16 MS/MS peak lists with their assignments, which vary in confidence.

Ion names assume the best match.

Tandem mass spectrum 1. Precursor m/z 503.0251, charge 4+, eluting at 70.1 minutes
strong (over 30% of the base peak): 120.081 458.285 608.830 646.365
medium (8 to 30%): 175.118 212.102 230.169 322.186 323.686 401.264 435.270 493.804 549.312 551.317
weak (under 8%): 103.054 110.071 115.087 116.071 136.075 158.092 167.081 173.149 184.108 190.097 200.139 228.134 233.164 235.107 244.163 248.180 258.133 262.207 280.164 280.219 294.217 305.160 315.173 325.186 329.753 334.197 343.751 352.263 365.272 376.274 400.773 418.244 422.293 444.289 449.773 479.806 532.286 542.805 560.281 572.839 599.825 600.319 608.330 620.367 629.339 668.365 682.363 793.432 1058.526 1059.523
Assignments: 175.12 is y1, 322.19 is y2, 435.27 is y3, 549.31 is y4, 646.37 is y5, 323.69 is y5++, 793.43 is y6, 294.22 is b1++, 343.75 is b2++, 401.26 is b3++, 458.29 is b4++, 493.80 is b5++, 551.32 is b6++, 608.83 is b7++, 682.36 is b8++, 158.09 is y1-NH3, 305.16 is y2-NH3, 418.24 is y3-NH3, 532.29 is y4-NH3, 629.34 is y5-NH3, 315.17 is y5-NH3++, 449.77 is b4-NH3++, 542.81 is b6-NH3++, 599.83 is b7-H2O++, 600.32 is b7-NH3++, 184.11 is internal PN-CO, 200.14 is internal NL-CO, 212.10 is internal PN, 228.13 is internal NL, 325.19 is internal PNL, 120.08 is imm F, 230.17 is tag ion
Best hit: (tmt)-K(tmt)VN(deam)NADDFPNLFR
Certainty: low
Could also be: (tmt)-K(tmt)VNN(deam)ADDFPNLFR - low
Protein: Acetyl-CoA carboxylase 1 (Acaca, Q5SWU9) | Taxon: Mus musculus | Measured neutral mass: 2008.071 Da

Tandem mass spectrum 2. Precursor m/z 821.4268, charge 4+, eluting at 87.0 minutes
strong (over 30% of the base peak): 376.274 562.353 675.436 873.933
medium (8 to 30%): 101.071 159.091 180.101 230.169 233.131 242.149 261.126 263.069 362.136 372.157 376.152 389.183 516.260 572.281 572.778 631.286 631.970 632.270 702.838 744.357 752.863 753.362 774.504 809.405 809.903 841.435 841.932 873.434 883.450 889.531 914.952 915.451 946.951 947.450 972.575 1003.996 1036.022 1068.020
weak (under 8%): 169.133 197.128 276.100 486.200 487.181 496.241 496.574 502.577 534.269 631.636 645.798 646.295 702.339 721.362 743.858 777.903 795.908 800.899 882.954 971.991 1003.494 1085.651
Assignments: 376.27 is y1, 562.35 is y2, 675.44 is y3, 774.50 is y4, 889.53 is y5, 516.26 is b3, 631.29 is b4, 572.28 is b8++, 645.80 is b9++, 702.34 is b10++, 752.86 is b11++, 809.41 is b12++, 873.43 is b13++, 883.45 is b6-NH3, 743.86 is b11-H2O++, 744.36 is b11-NH3++, 800.90 is b12-NH3++, 233.13 is internal M(ox)L-CO, 242.15 is internal LQ, 261.13 is internal M(ox)L, 263.07 is internal DM(ox), 376.15 is internal DM(ox)L, 101.07 is imm Q, 159.09 is imm W, 230.17 is tag ion, 572.78 is b8++ 13C, 646.30 is b9++ 13C, 702.84 is b10++ 13C, 753.36 is b11++ 13C, 809.90 is b12++ 13C, 873.93 is b13++ 13C
Best hit: (tmt)-NGDDLRQDM(ox)LTLQM(diox)IQLMDVLWK(tmt)
Certainty: high
Could also be: none close
Calculated mass: 3281.6864 Da | Measured neutral mass: 3281.678 Da

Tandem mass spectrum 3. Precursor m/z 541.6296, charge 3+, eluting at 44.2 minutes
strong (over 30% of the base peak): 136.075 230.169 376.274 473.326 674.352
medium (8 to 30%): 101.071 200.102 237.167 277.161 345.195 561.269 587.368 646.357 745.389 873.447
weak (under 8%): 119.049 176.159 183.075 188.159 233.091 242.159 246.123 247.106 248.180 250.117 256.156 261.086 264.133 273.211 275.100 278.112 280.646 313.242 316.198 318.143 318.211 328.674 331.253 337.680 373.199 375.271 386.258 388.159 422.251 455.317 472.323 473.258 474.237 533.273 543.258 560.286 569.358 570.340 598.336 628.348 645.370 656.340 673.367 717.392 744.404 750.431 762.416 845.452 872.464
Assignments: 376.27 is y1, 473.33 is y2, 237.17 is y2++, 587.37 is y3, 750.43 is y4, 345.20 is b1, 474.24 is b2, 561.27 is b3, 674.35 is b4, 745.39 is b5, 873.45 is b6, 455.32 is y2-H2O, 569.36 is y3-H2O, 570.34 is y3-NH3, 543.26 is b3-H2O, 656.34 is b4-H2O, 533.27 is a3, 646.36 is a4, 717.39 is a5, 845.45 is a6, 200.10 is internal AQ, 250.12 is internal YN-CO, 278.11 is internal YN, 101.07 is imm Q, 136.08 is imm Y, 230.17 is tag ion
Best hit: (tmt)-N(deam)ESLAQYNPK(tmt)
Certainty: very high
Could also be: none close
Calculated mass: 1621.8717 Da | Protein: Phosphatidylinositol 3-kinase regulatory subunit alpha (Pik3r1, P26450) | Taxon: Mus musculus | Measured neutral mass: 1621.867 Da

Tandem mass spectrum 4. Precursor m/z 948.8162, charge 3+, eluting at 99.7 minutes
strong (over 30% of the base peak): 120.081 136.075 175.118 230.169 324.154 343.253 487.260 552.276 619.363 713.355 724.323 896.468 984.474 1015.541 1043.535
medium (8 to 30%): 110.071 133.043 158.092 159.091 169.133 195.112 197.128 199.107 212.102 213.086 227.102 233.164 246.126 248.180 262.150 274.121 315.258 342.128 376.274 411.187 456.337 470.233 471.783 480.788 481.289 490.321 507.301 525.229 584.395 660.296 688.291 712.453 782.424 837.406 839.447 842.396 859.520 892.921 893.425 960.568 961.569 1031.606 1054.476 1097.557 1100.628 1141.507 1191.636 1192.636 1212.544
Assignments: 175.12 is y1, 262.15 is y2, 487.26 is y5, 713.36 is y7, 842.40 is y8, 1054.48 is y10, 1141.51 is y11, 1212.54 is y12, 343.25 is b1, 456.34 is b2, 584.40 is b3, 712.45 is b4, 859.52 is b5, 960.57 is b6, 1031.61 is b7, 1191.64 is b8, 158.09 is y1-NH3, 470.23 is y5-NH3, 315.26 is a1, 324.15 is internal PEP, 342.13 is internal PDE, 120.08 is imm F, 133.04 is imm C(cam), 230.17 is tag ion, 961.57 is b6 13C, 1192.64 is b8 13C
Best hit: (tmt)-LLQQFTAC(cam)LLDVASPDEPEPGASR via the M+1 peak
Certainty: very high
Could also be: none close
Calculated mass: 2842.4374 Da | Protein: Chromatin assembly factor 1 subunit A (Chaf1a, Q9QWF0) | Taxon: Mus musculus | Measured neutral mass: 2843.427 Da (M+1 peak)

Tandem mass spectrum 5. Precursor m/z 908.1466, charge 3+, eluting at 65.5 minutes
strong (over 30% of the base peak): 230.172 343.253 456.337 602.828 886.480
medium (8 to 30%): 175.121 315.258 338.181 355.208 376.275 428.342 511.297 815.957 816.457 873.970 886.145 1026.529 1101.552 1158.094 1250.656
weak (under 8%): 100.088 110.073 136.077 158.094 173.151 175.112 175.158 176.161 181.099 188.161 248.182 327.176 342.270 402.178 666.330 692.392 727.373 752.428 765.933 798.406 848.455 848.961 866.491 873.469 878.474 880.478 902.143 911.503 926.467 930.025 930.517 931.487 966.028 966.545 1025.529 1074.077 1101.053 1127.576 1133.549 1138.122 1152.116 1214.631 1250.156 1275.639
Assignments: 175.12 is y1, 848.46 is y13++, 1133.55 is y18++, 343.25 is b1, 456.34 is b2, 911.50 is b6, 1026.53 is b7, 692.39 is b8++, 765.93 is b9++, 816.46 is b10++, 930.52 is b12++, 966.03 is b13++, 1074.08 is b15++, 1152.12 is b17++, 158.09 is y1-NH3, 355.21 is y3-CH4SO, 402.18 is y3-NH3, 511.30 is y5-CH4SO, 727.37 is y7-CH4SO, 1127.58 is y11-CH4SO, 1101.55 is y18-CH4SO++, 315.26 is a1, 428.34 is a2, 886.48 is precursor-CH4SO+++, 902.14 is precursor-NH3+++, 230.17 is tag ion, 848.96 is y13++ 13C
Best hit: (tmt)-ILPNEDDK(tmt)FTVQ(deam)ASEGVPM(ox)R via the M+1 peak
Certainty: low
Could also be: (tmt)-ILPNEDDK(tmt)FTVQASEGVPM(ox)R via the M+2 peak - very low
Protein: Phosphatidylinositol 3,4,5-trisphosphate 5-phosphatase 1 (Inpp5d, Q9ES52) | Taxon: Mus musculus | Measured neutral mass: 2721.418 Da (M+1 peak)

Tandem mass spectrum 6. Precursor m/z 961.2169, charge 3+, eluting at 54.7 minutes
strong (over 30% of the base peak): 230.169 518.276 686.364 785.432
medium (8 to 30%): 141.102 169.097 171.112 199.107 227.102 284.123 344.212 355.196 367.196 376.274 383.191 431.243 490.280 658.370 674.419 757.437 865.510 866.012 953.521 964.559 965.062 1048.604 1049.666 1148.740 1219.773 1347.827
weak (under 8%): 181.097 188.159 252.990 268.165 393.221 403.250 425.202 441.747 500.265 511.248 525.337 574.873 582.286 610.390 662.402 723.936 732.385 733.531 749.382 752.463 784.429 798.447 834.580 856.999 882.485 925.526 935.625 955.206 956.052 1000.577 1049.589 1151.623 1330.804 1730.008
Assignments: 376.27 is y1, 733.53 is y2, 834.58 is y3, 935.63 is y4, 1049.67 is y5, 525.34 is y5++, 1148.74 is y6, 574.87 is y6++, 1219.77 is y7, 610.39 is y7++, 1347.83 is y8, 674.42 is y8++, 752.46 is y10++, 1730.01 is y12, 865.51 is y12++, 964.56 is y14++, 1048.60 is y16++, 344.21 is b1, 431.24 is b2, 518.28 is b3, 686.36 is b5, 785.43 is b6, 882.49 is b7, 953.52 is b8, 1151.62 is b10, 1330.80 is y8-NH3, 857.00 is y12-NH3++, 956.05 is y14-NH3++, 500.27 is b3-H2O, 403.25 is a2, 490.28 is a3, 658.37 is a5, 757.44 is a6, 925.53 is a8, 955.21 is precursor-NH3+++, 141.10 is internal PA-CO, 169.10 is internal PA, 171.11 is internal AV, 181.10 is internal PT-H2O, 199.11 is internal PT, 227.10 is internal PE, 268.17 is internal PAV, 284.12 is internal PEG, 355.20 is internal SPAV, 367.20 is internal PAPT, 383.19 is internal PEGV, 425.20 is internal PTPE, 511.25 is internal PEGVQ, 582.29 is internal PEGVQA, 230.17 is tag ion, 866.01 is y12++ 13C, 965.06 is y14++ 13C
Best hit: (tmt)-NSSPAVPAPTPEGVQAVNTTK(tmt)K(tmt) via the M+1 peak
Certainty: very high
Could also be: none close
Calculated mass: 2879.6325 Da | Protein: Treacle protein (Tcof1, O08784) | Taxon: Mus musculus | Measured neutral mass: 2880.629 Da (M+1 peak)

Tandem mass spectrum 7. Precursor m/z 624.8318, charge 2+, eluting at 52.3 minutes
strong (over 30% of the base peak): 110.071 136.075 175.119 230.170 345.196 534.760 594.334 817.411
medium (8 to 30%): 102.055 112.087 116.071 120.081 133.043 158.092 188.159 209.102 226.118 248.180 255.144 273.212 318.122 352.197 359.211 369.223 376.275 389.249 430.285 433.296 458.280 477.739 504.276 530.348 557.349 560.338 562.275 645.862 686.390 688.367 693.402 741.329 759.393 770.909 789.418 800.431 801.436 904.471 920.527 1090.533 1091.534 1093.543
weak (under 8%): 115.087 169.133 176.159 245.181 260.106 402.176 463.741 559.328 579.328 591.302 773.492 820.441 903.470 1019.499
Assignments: 175.12 is y1, 562.28 is y4, 903.47 is y7, 345.20 is b1, 458.28 is b2, 557.35 is b3, 686.39 is b4, 800.43 is b5, 158.09 is y1-NH3, 318.12 is y2-NH3, 430.29 is a2, 102.06 is imm E, 112.09 is imm R-NH3, 133.04 is imm C(cam), 230.17 is tag ion, 801.44 is b5 13C, 904.47 is y7 13C
Best hit: (tmt)-DIVENIC(cam)R via the M+1 peak
Certainty: very high
Could also be: none close
Calculated mass: 1246.6543 Da | Protein: Lamina-associated polypeptide 2, isoforms alpha/zeta (Tmpo, Q61033) | Taxon: Mus musculus | Measured neutral mass: 1247.649 Da (M+1 peak)

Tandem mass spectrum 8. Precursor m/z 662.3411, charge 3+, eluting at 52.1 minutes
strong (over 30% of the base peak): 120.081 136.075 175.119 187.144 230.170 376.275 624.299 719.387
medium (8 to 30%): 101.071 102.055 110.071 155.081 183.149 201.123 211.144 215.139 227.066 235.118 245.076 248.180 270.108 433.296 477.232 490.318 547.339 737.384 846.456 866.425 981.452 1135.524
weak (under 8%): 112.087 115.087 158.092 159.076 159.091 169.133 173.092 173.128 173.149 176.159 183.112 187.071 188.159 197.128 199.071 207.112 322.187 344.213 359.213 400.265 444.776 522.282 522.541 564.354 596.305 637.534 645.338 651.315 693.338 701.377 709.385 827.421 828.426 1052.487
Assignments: 376.28 is y1, 490.32 is y2, 547.34 is y3, 719.39 is y5, 477.23 is b2, 624.30 is b3, 737.38 is b4, 866.43 is b5, 981.45 is b6, 1052.49 is b7, 645.34 is y4-NH3, 1135.52 is b8-H2O, 596.31 is a3, 709.39 is a4, 102.06 is imm E, 120.08 is imm F, 230.17 is tag ion
Best hit: (tmt)-SC(cam)FLEDATIGN(deam)GNK(tmt)
Certainty: high
Could also be: none close
Calculated mass: 1983.9977 Da | Protein: Z-DNA-binding protein 1 (Zbp1, Q9QY24) | Taxon: Mus musculus | Measured neutral mass: 1984.001 Da

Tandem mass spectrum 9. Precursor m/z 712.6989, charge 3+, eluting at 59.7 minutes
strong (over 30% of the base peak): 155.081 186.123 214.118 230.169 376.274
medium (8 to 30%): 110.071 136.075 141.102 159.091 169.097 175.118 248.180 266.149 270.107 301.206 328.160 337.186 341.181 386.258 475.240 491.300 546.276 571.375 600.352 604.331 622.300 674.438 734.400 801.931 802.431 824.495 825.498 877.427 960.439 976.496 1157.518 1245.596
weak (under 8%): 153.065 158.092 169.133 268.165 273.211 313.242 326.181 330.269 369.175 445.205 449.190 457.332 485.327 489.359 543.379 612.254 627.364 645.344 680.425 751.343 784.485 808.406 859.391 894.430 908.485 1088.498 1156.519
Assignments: 376.27 is y1, 489.36 is y2, 674.44 is y4, 622.30 is b3, 751.34 is b4, 110.07 is imm H, 136.08 is imm Y, 159.09 is imm W, 230.17 is tag ion
Best hit: (tmt)-NYDEHSNSWVGQLK(tmt) via the M+1 peak
Certainty: low
Could also be: none close
Measured neutral mass: 2135.075 Da (M+1 peak)

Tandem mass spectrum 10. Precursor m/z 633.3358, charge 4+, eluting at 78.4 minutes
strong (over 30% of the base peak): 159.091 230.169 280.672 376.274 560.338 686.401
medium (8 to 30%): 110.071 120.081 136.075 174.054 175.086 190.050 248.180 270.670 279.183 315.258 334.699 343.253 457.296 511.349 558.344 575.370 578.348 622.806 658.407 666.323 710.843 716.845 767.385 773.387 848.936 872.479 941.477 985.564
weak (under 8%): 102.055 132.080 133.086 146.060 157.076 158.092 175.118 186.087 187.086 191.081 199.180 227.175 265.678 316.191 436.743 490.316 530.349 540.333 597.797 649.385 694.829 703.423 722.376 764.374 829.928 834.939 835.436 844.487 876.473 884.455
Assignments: 376.27 is y1, 343.25 is b1, 457.30 is b2, 558.34 is b3, 686.40 is b4, 872.48 is b5, 985.56 is b6, 764.37 is y12-H2O++, 540.33 is b3-H2O, 315.26 is a1, 530.35 is a3, 658.41 is a4, 844.49 is a5, 158.09 is internal AN-CO, 186.09 is internal AN, 199.18 is internal LL-CO, 227.18 is internal LL, 159.09 is imm W, 230.17 is tag ion
Best hit: (tmt)-INTQWLLTSGTTEANAWK(tmt) with a potassium ion in place of a proton (+37.956 Da) (unlocalised)
Certainty: high
Could also be: none close
Protein: Streptavidin (P22629) | Taxon: Streptomyces avidinii | Measured neutral mass: 2529.314 Da

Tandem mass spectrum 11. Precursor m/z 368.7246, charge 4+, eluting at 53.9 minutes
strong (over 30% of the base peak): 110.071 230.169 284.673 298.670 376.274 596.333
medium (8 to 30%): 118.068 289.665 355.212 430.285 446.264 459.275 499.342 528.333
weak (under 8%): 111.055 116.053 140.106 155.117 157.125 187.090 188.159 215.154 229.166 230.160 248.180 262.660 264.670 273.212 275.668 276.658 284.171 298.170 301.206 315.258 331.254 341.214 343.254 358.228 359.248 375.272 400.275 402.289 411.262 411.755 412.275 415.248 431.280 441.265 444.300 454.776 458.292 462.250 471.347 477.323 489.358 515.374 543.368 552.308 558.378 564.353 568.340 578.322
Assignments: 376.27 is y1, 489.36 is y2, 301.21 is b1, 358.23 is b2, 459.28 is b3, 596.33 is b4, 298.67 is b4++, 355.21 is b5++, 411.76 is b6++, 359.25 is y1-NH3, 471.35 is y2-H2O, 441.27 is b3-H2O, 578.32 is b4-H2O, 289.67 is b4-H2O++, 273.21 is a1, 431.28 is a3, 568.34 is a4, 110.07 is imm H, 230.17 is tag ion
Best hit: (tmt)-AGTHILC(cam)IK(tmt) via the M+1 peak
Certainty: very high
Could also be: none close
Calculated mass: 1469.8794 Da | Measured neutral mass: 1470.869 Da (M+1 peak)

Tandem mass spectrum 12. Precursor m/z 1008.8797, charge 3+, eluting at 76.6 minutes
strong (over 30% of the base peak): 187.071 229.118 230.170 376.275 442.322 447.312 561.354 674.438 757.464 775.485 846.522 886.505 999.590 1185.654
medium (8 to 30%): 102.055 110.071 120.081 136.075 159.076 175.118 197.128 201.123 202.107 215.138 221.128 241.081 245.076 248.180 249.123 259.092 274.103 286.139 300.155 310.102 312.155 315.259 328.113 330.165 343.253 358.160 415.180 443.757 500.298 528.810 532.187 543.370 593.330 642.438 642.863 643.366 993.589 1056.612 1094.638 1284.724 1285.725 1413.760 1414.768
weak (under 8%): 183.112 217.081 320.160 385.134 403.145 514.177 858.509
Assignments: 376.28 is y1, 447.31 is y2, 561.35 is y3, 674.44 is y4, 775.49 is y5, 846.52 is y6, 993.59 is y7, 1094.64 is y8, 343.25 is b1, 442.32 is b2, 543.37 is b3, 642.44 is b4, 757.46 is b5, 886.51 is b6, 999.59 is b7, 1056.61 is b8, 1185.65 is b9, 1284.72 is b10, 1413.76 is b11, 315.26 is a1, 858.51 is a6, 159.08 is internal SA, 183.11 is internal VT-H2O, 187.07 is internal GE, 197.13 is internal IT-H2O, 201.12 is internal VT, 215.14 is internal IT, 217.08 is internal ES, 221.13 is internal TF-CO, 229.12 is internal EV, 241.08 is internal EE-H2O, 245.08 is internal DE, 249.12 is internal TF, 259.09 is internal EE, 274.10 is internal SAD, 286.14 is internal GEV, 300.16 is internal EIG, 312.16 is internal DIT-H2O, 320.16 is internal TFA, 330.17 is internal DIT, 358.16 is internal DEI, 403.15 is internal ESAD, 415.18 is internal DEIG, 102.06 is imm E, 120.08 is imm F, 230.17 is tag ion, 1285.73 is b10 13C, 1414.77 is b11 13C
Best hit: (tmt)-LVTVDEIGEVEESADITFATLNAK(tmt) via the M+2 peak
Certainty: very high
Could also be: none close
Calculated mass: 3021.6164 Da | Measured neutral mass: 3023.617 Da (M+2 peak)

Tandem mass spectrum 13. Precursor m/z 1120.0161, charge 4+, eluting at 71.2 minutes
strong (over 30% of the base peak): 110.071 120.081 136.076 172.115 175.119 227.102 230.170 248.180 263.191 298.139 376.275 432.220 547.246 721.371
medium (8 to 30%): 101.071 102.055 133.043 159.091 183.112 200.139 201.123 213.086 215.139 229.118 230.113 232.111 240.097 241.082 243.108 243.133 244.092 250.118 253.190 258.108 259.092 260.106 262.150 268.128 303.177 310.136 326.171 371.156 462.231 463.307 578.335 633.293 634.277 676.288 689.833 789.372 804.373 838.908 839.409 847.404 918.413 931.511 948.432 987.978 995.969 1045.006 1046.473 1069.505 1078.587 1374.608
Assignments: 175.12 is y1, 303.18 is y2, 432.22 is y3, 547.25 is y4, 676.29 is y5, 789.37 is y6, 918.41 is y7, 1046.47 is y8, 1374.61 is y11, 721.37 is b4, 931.51 is b6, 689.83 is b9++, 847.40 is b12++, 995.97 is b15++, 298.14 is internal PEA, 101.07 is imm Q, 102.06 is imm E, 110.07 is imm H, 120.08 is imm F, 133.04 is imm C(cam), 136.08 is imm Y, 230.17 is tag ion
Best hit: (tmt)-AQYEPLFHM(diox)LSDPEAYVFTC(cam)VNQTAEQQELEDEQR
Certainty: low
Could also be: none close
Measured neutral mass: 4476.035 Da

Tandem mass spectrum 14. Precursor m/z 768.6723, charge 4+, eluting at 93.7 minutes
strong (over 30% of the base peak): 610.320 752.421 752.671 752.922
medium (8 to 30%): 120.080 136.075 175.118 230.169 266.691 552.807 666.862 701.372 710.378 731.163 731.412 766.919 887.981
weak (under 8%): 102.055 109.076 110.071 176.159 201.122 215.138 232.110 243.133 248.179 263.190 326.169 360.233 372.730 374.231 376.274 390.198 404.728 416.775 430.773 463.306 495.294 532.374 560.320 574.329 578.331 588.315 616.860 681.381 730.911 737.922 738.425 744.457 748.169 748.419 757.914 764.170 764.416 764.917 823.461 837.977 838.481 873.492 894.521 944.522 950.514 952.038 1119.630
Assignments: 175.12 is y1, 532.37 is y2, 266.69 is y2++, 404.73 is y4++, 390.20 is b1, 374.23 is b2++, 430.77 is b3++, 495.29 is b4++, 552.81 is b5++, 610.32 is b6++, 666.86 is b7++, 710.38 is b8++, 766.92 is b9++, 823.46 is b10++, 887.98 is b11++, 944.52 is b12++, 744.46 is y4-CH4SO, 372.73 is y4-CH4SO++, 873.49 is y5-CH4SO, 1119.63 is y7-CH4SO, 701.37 is b8-H2O++, 757.91 is b9-H2O++, 752.42 is precursor-CH4SO++++, 764.17 is precursor-NH3++++, 102.06 is imm E, 120.08 is imm F, 230.17 is tag ion, 752.67 is precursor-CH4SO++++ 13C, 752.92 is precursor-CH4SO++++ 13C2, 764.42 is precursor-NH3++++ 13C
Best hit: (tmt)-C(cam)K(tmt)LEDDLSLLEIFVEM(ox)EK(tmt)R via the M+1 peak
Certainty: very high
Could also be: none close
Calculated mass: 3069.6699 Da | Protein: Caspase-8 (Casp8, O89110) | Taxon: Mus musculus | Measured neutral mass: 3070.660 Da (M+1 peak)

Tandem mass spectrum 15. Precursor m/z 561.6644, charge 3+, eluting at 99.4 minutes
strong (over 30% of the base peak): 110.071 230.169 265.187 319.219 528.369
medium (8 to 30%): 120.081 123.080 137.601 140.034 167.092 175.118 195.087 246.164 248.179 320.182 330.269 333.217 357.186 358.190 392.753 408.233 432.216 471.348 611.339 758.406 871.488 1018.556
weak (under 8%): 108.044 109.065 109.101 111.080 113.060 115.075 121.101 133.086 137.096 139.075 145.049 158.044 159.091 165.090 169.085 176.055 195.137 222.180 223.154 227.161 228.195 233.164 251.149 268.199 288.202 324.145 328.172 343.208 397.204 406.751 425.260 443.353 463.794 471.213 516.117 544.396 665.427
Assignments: 175.12 is y1, 288.20 is y2, 425.26 is y3, 611.34 is y4, 758.41 is y5, 871.49 is y6, 1018.56 is y7, 471.35 is b2, 528.37 is b3, 665.43 is b4, 333.22 is b4++, 406.75 is b5++, 408.23 is y3-NH3, 330.27 is a1, 443.35 is a2, 471.21 is internal FWH, 110.07 is imm H, 120.08 is imm F, 159.09 is imm W, 230.17 is tag ion
Best hit: K(tmt)IGHFLFWHLR
Certainty: very high
Could also be: none close
Calculated mass: 1681.9772 Da | Protein: Phosphatidylinositol 4,5-bisphosphate 3-kinase catalytic subunit delta isoform (Pik3cd, O35904) | Taxon: Mus musculus | Measured neutral mass: 1681.971 Da

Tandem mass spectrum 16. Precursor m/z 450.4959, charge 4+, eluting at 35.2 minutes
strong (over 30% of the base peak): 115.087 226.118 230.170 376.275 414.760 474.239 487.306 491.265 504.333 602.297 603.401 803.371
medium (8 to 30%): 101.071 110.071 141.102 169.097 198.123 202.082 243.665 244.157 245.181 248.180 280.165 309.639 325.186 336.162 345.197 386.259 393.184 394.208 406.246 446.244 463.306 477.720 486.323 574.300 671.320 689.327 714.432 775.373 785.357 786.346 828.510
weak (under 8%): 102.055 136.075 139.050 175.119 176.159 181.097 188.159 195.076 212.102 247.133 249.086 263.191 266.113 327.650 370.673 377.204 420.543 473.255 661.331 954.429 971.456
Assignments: 376.28 is y1, 504.33 is y2, 603.40 is y3, 828.51 is y5, 414.76 is y5++, 345.20 is b1, 474.24 is b2, 602.30 is b3, 689.33 is b4, 803.37 is b5, 971.46 is b7, 486.32 is y2-H2O, 487.31 is y2-NH3, 244.16 is y2-NH3++, 714.43 is y4-NH3, 406.25 is y5-NH3++, 671.32 is b4-H2O, 785.36 is b5-H2O, 786.35 is b5-NH3, 954.43 is b7-NH3, 574.30 is a3, 661.33 is a4, 775.37 is a5, 446.24 is precursor-NH3++++, 141.10 is internal PA-CO, 169.10 is internal PA, 198.12 is internal PQ-CO, 202.08 is internal SN, 212.10 is internal NP, 226.12 is internal PQ, 325.19 is internal PQV, 394.21 is internal PAPQ, 101.07 is imm Q, 102.06 is imm E, 230.17 is tag ion
Best hit: (tmt)-DEQSNPAPQVQK(tmt)
Certainty: very high
Could also be: none close
Calculated mass: 1797.9627 Da | Measured neutral mass: 1797.954 Da

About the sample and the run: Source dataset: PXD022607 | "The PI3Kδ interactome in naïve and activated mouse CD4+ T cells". Material from Mus musculus was analysed. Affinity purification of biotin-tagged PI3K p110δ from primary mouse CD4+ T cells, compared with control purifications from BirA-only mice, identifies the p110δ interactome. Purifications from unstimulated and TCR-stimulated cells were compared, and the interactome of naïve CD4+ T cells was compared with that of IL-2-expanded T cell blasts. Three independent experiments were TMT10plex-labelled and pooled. Peptides were produced with trypsin as the protease. Measured on Q Exactive Plus (HCD).